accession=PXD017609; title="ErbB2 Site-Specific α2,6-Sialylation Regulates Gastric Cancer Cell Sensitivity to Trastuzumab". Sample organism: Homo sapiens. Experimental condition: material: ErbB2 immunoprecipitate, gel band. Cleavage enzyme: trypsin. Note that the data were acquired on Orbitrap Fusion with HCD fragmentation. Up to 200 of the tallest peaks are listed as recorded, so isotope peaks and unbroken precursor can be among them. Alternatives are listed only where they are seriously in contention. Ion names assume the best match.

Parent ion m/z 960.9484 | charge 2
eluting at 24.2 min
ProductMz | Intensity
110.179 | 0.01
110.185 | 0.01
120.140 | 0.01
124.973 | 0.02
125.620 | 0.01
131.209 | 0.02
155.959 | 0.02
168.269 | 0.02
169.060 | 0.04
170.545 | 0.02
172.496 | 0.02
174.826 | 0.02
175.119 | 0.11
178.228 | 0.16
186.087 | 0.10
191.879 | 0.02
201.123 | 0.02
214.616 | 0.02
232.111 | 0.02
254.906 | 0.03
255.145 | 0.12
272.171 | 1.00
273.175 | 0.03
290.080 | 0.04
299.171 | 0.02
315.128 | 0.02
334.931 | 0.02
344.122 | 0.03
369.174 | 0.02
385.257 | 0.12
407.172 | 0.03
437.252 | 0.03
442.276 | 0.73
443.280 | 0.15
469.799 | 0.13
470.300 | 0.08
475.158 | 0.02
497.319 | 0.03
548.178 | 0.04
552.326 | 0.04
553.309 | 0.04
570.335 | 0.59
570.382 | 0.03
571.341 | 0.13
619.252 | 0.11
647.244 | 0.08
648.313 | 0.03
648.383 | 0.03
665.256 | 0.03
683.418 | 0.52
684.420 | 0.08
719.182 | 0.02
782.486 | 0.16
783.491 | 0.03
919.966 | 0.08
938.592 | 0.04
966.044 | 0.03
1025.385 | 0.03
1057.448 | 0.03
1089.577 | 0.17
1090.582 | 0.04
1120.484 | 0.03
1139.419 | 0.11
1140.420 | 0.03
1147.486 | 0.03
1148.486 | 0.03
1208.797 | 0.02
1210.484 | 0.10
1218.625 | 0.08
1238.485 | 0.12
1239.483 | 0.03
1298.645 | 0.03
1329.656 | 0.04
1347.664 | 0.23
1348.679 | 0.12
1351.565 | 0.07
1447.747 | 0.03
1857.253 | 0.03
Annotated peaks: {"169.06": "b2-NH3", "175.12": "y1", "186.09": "b2", "255.15": "y2-NH3", "272.17": "y2", "273.18": "y2 isotope", "290.08": "internal EC[Carbamidomethyl]", "299.17": "internal LQG", "315.13": "b3", "385.26": "y3", "407.17": "internal C[Trioxidation]RV", "442.28": "y4", "443.28": "y4 isotope", "469.80": "y8++", "470.30": "y8++ isotope", "475.16": "b4", "497.32": "internal RVLQ", "553.31": "y5-NH3", "570.34": "y5", "571.34": "y5 isotope", "683.42": "y6", "684.42": "y6 isotope", "782.49": "y7", "783.49": "y7 isotope", "938.59": "y8", "1089.58": "y9", "1090.58": "y9 isotope", "1139.42": "b9", "1140.42": "b9 isotope", "1210.48": "a10", "1218.63": "y10", "1238.49": "b10", "1239.48": "b10 isotope", "1329.66": "y11-H2O", "1347.66": "y11", "1348.68": "y11 isotope", "1351.57": "b11"}
Possible peptides:
#1 GQEC[Carbamidomethyl]VEEC[Trioxidation]RVLQGLPR 90%
Modified residues: carbamidomethylation on C4 and trioxidation on C8
Molecular formula: C76H129N25O29S2
Precursor error: -0.4 ppm
Intensity explained: 81%